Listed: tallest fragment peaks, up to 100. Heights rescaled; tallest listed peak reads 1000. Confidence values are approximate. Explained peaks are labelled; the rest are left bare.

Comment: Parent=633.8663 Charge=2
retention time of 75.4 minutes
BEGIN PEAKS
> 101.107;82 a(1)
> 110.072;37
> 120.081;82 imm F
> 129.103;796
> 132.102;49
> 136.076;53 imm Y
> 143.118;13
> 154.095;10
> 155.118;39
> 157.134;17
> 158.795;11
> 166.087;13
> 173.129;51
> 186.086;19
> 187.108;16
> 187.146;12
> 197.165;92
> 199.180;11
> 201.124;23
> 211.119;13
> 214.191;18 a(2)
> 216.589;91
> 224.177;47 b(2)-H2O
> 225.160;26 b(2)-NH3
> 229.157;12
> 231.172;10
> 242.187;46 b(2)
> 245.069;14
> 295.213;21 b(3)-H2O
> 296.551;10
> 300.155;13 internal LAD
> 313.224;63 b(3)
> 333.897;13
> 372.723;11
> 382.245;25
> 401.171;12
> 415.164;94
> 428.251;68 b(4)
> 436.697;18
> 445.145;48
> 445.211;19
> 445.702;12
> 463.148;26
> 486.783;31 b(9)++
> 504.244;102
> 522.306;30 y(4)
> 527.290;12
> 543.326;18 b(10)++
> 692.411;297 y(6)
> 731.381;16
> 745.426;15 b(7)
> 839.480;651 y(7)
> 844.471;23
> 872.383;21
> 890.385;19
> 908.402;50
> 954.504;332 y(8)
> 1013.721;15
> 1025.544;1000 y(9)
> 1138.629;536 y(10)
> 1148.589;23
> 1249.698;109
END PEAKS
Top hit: KLADFGLARLY
Confidence: possible
Close rivals: KLADFGLARIY - possible
Mass alone cannot separate the I and L versions.

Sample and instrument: Derived from Homo sapiens. Sample details: extract: MHC class I immunoprecipitated peptides. Digestion enzyme: none used. The measurements were made on orbitrap.